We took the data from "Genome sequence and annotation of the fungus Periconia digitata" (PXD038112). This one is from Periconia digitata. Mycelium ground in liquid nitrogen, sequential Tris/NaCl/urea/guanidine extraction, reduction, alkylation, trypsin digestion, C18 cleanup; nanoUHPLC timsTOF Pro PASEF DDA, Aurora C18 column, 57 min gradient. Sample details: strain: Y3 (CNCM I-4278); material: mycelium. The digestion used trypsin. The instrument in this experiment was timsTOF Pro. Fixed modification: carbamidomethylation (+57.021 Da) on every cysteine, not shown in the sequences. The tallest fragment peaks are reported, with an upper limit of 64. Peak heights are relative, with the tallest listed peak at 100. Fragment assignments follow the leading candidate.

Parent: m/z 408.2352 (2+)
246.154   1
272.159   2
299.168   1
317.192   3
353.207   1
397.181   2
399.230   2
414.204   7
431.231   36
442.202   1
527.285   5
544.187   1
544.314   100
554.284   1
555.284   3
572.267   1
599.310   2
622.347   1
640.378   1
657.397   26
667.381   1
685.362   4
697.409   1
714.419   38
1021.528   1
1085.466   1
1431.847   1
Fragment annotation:
246.15,y2+
317.19,y3+
431.23,y4+
544.31,y5+
657.40,y6+
714.42,y7+
272.16,b3+
414.20,y4-NH3+
527.29,y5-NH3+
640.38,y6-NH3+
399.23,parent-H2O++
299.17,internal-LNA
Assignment: TGILNAAR
ID confidence: high
Modifications: none
Calculated mass: 814.4661 Da
Mass error: -12.6 ppm
Share of listed intensity explained: 90%
Organism: Periconia digitata
Measured neutral mass: 814.456 Da
Residues the ladder does not order: A7-R8